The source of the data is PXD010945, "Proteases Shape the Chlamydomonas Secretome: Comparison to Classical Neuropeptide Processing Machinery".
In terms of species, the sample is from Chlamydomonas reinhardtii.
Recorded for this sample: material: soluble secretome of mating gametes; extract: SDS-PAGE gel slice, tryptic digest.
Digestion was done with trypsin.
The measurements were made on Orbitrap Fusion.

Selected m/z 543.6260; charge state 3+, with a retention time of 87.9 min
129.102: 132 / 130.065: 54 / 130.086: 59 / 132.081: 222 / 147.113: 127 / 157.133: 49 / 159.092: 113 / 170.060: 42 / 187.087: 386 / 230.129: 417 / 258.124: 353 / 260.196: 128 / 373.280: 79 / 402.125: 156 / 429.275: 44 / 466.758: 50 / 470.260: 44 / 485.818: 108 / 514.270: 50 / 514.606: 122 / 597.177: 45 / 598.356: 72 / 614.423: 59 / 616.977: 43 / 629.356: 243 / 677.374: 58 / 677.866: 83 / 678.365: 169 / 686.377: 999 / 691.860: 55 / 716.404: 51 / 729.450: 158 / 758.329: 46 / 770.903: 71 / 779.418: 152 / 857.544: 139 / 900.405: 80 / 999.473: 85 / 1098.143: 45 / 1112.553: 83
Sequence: AWNGDDIKDAAVLIK
Conf.: 99%
Modified residues: none
Molecular formula: C73H117N19O23
Monoisotopic mass: 1627.8570 Da
Precursor error: -0.5 ppm
Bond coverage: 10 of 14
Measured neutral mass: 1627.856 Da
Order not shown by the fragments: G4-D6, A10-V12
Marked peaks:
686.377 → y13++
230.129 → a2+
258.124 → b2+
629.356 → y12++
729.450 → y7+
402.125 → int(NGDD)
779.418 → y14++
857.544 → y8+
129.102 → y1-H2O+
260.196 → y2+
147.113 → y1+
159.092 → imm W
485.818 → y9++
677.866 → y13-NH3++
373.280 → y3+
770.903 → y14-NH3++
130.086 → y1-NH3+
614.423 → y6+
677.374 → y13-H2O++
429.275 → y8++